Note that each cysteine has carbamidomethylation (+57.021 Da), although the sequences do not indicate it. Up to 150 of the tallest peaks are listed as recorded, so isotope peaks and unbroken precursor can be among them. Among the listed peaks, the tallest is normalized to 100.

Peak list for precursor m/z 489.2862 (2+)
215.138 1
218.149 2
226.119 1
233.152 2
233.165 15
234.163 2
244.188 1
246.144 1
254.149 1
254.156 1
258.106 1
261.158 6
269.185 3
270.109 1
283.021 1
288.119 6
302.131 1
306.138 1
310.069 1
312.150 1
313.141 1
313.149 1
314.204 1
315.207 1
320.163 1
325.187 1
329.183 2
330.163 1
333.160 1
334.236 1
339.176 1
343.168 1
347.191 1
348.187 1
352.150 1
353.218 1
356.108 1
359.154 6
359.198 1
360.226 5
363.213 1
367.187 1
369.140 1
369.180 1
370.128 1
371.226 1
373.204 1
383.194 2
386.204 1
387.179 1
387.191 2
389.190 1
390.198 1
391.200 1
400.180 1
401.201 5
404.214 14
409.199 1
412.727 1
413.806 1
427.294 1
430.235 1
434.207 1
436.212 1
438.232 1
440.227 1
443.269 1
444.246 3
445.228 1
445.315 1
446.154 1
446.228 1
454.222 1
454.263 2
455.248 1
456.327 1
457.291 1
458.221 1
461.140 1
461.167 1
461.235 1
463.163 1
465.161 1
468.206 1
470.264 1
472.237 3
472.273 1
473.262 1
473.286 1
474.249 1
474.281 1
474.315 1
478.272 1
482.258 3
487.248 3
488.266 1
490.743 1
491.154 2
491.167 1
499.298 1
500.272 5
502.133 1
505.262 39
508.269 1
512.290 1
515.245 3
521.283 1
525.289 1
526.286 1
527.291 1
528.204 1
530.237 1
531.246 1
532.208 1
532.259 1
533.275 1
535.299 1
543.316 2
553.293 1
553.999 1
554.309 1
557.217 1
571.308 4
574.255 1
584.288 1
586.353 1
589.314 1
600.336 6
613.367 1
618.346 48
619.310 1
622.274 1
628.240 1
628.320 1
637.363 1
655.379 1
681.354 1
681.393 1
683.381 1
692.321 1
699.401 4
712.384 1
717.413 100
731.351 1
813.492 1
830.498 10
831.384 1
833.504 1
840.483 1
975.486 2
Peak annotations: 218.149 y2, 347.191 y3, 404.214 y4, 505.262 y5, 618.346 y6, 717.413 y7, 830.498 y8, 261.158 b2, 360.226 b3, 329.183 y3-18, 330.163 y3-17, 386.204 y4-18, 387.191 y4-17, 487.248 y5-18, 600.336 y6-18, 699.401 y7-18, 613.367 b6-18, 233.165 a2, 215.138 int. LT, 258.106 int. GEA, 270.109 int. TGE-18, 288.119 int. TGE, 359.154 int. TGEA, 371.226 int. VLTG, 401.201 int. LTGE, 427.294 int. IVLT
ID: FIVLTGEAK - confident, 99%
Modifications: none
Elemental formula: C46H76N10O13
Precursor mass error: -1.5 ppm
Matched intensity: 73%
Backbone bonds with an ion: 7 of 8
Taxon: Caulobacter vibrioides
Order not shown by the fragments: A8-K9

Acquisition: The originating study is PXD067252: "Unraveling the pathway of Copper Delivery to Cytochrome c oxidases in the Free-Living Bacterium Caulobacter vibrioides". Sample from Caulobacter vibrioides NA1000. Recorded for this sample: strain: NA1000; material: whole cells. The digesting enzyme was trypsin. The peptides were measured on timsTOF Pro.